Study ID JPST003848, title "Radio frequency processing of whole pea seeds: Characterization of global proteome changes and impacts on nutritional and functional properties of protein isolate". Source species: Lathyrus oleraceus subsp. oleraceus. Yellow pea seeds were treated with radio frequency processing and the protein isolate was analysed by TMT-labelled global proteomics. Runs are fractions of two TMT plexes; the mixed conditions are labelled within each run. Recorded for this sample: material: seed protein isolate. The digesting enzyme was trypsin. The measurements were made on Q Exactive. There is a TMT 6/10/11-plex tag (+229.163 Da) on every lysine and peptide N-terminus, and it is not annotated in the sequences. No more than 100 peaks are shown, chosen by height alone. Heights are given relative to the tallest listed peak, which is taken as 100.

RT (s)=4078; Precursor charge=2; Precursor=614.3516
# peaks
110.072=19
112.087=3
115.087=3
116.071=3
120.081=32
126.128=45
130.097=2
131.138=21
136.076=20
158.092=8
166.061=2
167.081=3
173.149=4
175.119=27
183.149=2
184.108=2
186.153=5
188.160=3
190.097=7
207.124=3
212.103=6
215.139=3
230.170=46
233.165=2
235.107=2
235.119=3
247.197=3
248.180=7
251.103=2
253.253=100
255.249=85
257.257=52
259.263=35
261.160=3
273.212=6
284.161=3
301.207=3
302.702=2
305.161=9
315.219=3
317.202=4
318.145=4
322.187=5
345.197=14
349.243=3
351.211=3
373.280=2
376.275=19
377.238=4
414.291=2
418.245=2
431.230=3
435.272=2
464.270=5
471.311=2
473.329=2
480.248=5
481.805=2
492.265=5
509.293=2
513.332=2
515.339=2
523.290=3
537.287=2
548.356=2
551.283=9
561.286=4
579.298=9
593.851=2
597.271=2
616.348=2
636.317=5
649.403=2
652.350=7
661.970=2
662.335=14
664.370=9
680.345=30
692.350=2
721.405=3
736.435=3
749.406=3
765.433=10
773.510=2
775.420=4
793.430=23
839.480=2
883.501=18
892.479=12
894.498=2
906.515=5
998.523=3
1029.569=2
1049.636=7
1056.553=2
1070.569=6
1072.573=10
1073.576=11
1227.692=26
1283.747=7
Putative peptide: DFSTLIFR (99%)
Modified residues: only the fixed ones
Explained intensity: 41%
Bonds covered: 7 of 7
Measured neutral mass: 1226.689 Da
Order taken from the database: none
Interpreted peaks:
- 112.087: imm R-NH3
- 120.081: imm F
- 126.128: tag reporter
- 131.138: tag reporter
- 158.092: y1-NH3+
- 175.119: y1+
- 230.170: whole tag
- 305.161: y2-NH3+
- 317.202: a1+
- 322.187: y2+
- 345.197: b1+
- 418.245: y3-NH3+
- 435.272: y3+
- 464.270: a2+
- 492.265: b2+
- 548.356: y4+
- 561.286: b3-H2O+
- 579.298: b3+
- 649.403: y5+
- 652.350: a4+
- 662.335: b4-H2O+
- 680.345: b4+
- 736.435: y6+
- 765.433: a5+
- 775.420: b5-H2O+
- 793.430: b5+
- 883.501: y7+
- 906.515: b6+
- 1227.692: prec+